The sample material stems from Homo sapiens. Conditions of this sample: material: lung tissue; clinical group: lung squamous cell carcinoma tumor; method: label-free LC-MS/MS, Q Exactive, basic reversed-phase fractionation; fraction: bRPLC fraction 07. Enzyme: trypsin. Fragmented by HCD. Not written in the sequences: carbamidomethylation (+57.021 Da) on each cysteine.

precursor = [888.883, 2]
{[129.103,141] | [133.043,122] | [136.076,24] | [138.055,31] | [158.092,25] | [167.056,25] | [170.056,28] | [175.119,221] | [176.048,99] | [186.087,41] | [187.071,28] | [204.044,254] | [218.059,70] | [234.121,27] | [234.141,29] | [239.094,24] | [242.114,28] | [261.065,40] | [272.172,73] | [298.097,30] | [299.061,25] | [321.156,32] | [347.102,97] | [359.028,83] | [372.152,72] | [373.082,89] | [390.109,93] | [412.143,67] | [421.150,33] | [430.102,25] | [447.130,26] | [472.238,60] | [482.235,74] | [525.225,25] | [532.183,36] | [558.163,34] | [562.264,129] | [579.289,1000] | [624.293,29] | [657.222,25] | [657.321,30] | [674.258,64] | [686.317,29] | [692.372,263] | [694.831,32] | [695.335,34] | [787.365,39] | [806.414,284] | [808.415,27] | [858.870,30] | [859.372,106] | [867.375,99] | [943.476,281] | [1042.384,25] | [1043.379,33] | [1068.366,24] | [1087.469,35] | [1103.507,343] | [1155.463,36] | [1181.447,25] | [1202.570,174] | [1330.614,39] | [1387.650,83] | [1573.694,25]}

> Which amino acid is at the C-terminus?
Arginine, R.

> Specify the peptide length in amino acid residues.
15 amino acid residues.

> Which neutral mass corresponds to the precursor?
The calculation (m/z − 1.00728) × 2 returns 1775.751 Da.

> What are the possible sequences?
(+43.01)-CGEGQVCHNLPGSYR 0.99

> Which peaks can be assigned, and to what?
y_1 at 175.119; y_4 at 482.235; y_5 at 579.289; y_6 at 692.372; y_7 at 806.414; y_8 at 943.476; y_8^2 at 472.238; y_9 at 1103.507; y_10 at 1202.570; y_12 at 1387.650; y_14^2 at 787.365; b_1 at 204.044; b_2 at 261.065; b_3 at 390.109; b_4 at 447.130; b_6 at 674.258; y_1-NH3 at 158.092; y_2-NH3 at 321.156; y_5-NH3 at 562.264; b_5-NH3 at 558.163; b_6-NH3 at 657.222; b_9-NH3 at 1068.366; b_10-NH3 at 1181.447; a_1 at 176.048; internal GQ at 186.087; internal GE at 187.071; internal PGS at 242.114; internal CH at 298.097; internal GEGQ at 372.152; internal CHN at 412.143; internal QVCH at 525.225; Imm-C(cam) at 133.043; Imm-Y at 136.076

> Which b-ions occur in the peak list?
b1, b2, b3, b4 and b6.

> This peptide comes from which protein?
Fibulin-2 (FBLN2, P98095), residues 869 to 883.